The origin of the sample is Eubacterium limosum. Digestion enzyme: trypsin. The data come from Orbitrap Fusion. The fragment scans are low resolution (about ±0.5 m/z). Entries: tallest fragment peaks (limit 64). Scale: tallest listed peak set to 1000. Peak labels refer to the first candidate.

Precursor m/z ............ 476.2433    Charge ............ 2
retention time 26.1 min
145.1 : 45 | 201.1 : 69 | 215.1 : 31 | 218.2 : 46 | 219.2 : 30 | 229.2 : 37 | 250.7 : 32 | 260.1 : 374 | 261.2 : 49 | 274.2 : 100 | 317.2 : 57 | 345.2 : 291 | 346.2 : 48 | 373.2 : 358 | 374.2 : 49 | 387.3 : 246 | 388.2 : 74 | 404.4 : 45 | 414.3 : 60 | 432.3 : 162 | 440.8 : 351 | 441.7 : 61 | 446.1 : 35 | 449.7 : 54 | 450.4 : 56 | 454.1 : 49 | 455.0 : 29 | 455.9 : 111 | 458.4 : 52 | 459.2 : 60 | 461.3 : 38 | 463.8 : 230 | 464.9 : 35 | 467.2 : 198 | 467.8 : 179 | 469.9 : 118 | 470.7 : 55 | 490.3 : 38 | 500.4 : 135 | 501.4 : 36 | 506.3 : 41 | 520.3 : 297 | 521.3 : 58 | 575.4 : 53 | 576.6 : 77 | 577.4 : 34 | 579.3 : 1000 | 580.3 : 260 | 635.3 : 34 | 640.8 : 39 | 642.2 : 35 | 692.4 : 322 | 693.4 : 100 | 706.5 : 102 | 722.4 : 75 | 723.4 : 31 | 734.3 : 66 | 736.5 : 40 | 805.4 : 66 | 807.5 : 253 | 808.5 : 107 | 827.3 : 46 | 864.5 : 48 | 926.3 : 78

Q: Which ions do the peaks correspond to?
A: 218.2 y2+ +AK | 317.2 y3+ +V | 432.3 y4+ +D | 579.3 y5+ +F | 692.4 y6+ +I | 807.5 y7+ +D | 864.5 y8+ +G | 145.1 b2+ +SG | 260.1 b3+ +D | 373.2 b4+ +I | 520.3 b5+ +F | 635.3 b6+ +D | 734.3 b7+ +V | 805.4 b8+ +A | 201.1 y2-NH3+ | 414.3 y4-H2O+ | 345.2 a4+ | 467.2 precursor-H2O++ | 374.2 b4+ isotope | 521.3 b5+ isotope | 580.3 y5+ isotope | 693.4 y6+ isotope | 808.5 y7+ isotope

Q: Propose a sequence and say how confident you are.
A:
* SGDIFDVAK (prob. 99%)

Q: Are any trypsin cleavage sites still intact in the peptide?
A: None were missed.